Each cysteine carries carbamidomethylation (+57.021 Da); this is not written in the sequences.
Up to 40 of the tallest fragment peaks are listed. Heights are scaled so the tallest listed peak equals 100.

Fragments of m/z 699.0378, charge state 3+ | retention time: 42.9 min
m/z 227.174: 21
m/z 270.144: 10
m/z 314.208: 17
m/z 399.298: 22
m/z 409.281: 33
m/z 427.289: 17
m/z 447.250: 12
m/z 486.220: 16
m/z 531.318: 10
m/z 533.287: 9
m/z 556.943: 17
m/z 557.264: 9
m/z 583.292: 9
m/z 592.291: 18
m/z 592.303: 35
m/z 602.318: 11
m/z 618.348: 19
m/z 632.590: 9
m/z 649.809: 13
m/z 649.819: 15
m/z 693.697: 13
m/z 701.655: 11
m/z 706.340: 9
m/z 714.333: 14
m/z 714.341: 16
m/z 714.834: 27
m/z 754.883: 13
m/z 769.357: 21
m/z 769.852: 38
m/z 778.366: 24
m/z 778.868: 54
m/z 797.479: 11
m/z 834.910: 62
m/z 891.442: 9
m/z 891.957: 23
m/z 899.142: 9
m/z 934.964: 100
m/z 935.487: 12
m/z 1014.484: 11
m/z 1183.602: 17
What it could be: {"IISILQEDPETTHSAIAEK": "confident, 99%"}
Modifications: none; Formula: C91H151N23O33; Mass error: +3.4 ppm; Explained intensity: 63%; Bond coverage: 9 of 18; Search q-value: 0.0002; Taxon: Candidatus Lokiarchaeum; Precursor neutral mass: 2094.092 Da; Order taken from the database: P9-H13, A15-K19
Peak assignments: 227.174 is b2+; 314.208 is b3+; 399.298 is a4+; 409.281 is b4-H2O+; 427.289 is b4+; 486.220 is internal LQED; 531.318 is y5+; 583.292 is y11-H2O++; 592.303 is y11++; 618.348 is y6+; 649.819 is y12++; 714.333 is y13++; 769.357 is y14-H2O++; 769.852 is y14-NH3++; 778.366 is y14++; 797.479 is b7+; 834.910 is y15++; 891.442 is y16++; 934.964 is y17++; 1183.602 is y11+

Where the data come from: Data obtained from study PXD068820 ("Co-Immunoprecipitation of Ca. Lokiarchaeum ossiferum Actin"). The origin of the sample is Candidatus Lokiarchaeum ossiferum. Sample conditions: material: formaldehyde-crosslinked cell lysate; treatment: IgG beads (control); extract: immunoprecipitation, on-bead digest. Digested with trypsin. Instrument = timsTOF HT.